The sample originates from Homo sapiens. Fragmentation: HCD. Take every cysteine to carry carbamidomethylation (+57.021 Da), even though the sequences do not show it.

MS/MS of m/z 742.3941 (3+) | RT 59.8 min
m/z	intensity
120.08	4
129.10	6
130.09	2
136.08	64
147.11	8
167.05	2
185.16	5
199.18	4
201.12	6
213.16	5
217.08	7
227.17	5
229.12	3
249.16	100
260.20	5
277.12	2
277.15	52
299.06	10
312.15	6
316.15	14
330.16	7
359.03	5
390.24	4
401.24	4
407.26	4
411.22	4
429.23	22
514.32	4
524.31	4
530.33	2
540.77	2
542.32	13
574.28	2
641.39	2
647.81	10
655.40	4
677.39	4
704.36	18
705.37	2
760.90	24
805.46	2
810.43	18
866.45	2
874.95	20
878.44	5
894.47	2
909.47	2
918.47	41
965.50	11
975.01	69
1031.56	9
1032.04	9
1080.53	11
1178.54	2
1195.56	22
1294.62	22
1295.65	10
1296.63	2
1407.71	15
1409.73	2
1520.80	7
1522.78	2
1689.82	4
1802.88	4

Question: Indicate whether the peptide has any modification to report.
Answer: The answer is no.

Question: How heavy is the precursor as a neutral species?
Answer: It comes to 2224.160 Da, via (m/z − 1.00728) × 3.

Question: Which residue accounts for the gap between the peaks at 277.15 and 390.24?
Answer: A gap of 113.09 fits leucine or isoleucine (L/I), residue mass 113.08.

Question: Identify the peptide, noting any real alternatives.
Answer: YLLSEVILVDDASERDFLK
Conf.: 99%

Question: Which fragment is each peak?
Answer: 249.16 -> a2, 975.01 -> y17 2+, 136.08 -> imm(Y), 277.15 -> b2, 918.47 -> y16 2+, 760.90 -> y13 2+, 429.23 -> internal LSEV, 1294.62 -> y11, 1195.56 -> y10, 874.95 -> y15 2+, 704.36 -> y12 2+, 810.43 -> y14 2+, 1407.71 -> y12, 316.15 -> internal SEV, 965.50 -> y8, 1080.53 -> y9, 647.81 -> y11 2+, 147.11 -> y1, 330.16 -> internal LSE, 1520.80 -> y13, 217.08 -> internal SE, 312.15 -> internal LSE-H2O, 129.10 -> y1-H2O, 201.12 -> internal LS, 185.16 -> internal VI-CO, 227.17 -> internal LL, 213.16 -> internal VI, 260.20 -> y2, 407.26 -> y3, 390.24 -> b3, 199.18 -> internal LL-CO, 120.08 -> imm(F), 229.12 -> internal EV, 130.09 -> y1-NH3, 894.47 -> y7, 1178.54 -> y10-NH3, 540.77 -> y9 2+, 909.47 -> y16-H2O 2+, 866.45 -> y15-NH3 2+